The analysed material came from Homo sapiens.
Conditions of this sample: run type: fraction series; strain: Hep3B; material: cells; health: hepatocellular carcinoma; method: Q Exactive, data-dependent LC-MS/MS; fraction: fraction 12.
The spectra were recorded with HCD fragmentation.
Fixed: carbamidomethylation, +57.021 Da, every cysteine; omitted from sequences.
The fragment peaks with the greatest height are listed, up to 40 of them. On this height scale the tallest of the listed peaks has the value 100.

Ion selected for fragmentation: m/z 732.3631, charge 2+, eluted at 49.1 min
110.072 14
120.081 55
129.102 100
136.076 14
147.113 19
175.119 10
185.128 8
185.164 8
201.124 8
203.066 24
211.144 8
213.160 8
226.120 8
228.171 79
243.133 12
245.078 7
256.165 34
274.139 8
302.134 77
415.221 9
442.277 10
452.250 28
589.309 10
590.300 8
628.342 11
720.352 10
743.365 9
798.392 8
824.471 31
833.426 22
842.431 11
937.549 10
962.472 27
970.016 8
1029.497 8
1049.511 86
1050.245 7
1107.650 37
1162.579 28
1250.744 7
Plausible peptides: {"SDVLSEIMHSFAK": "secure, 99%"}
Mods: none; Theoretical neutral mass: 1462.7126 Da; Precursor mass error: -0.7 ppm; Explained intensity: 63%; From protein: Importin-5 (IPO5, O00410); Organism: Homo sapiens; Neutral mass: 1462.712 Da; Residues the ladder does not order: S1-D2, S10-A12
Ions assigned: 147.11 is y1, 452.25 is y4, 589.31 is y5, 720.35 is y6, 833.43 is y7, 962.47 is y8, 1049.51 is y9, 1162.58 is y10, 203.07 is b2, 302.13 is b3, 415.22 is b4, 129.10 is y1-H2O, 201.12 is y2-NH3, 274.14 is a3, 185.16 is internal VL-CO, 213.16 is internal VL, 243.13 is internal EI, 110.07 is imm H, 120.08 is imm F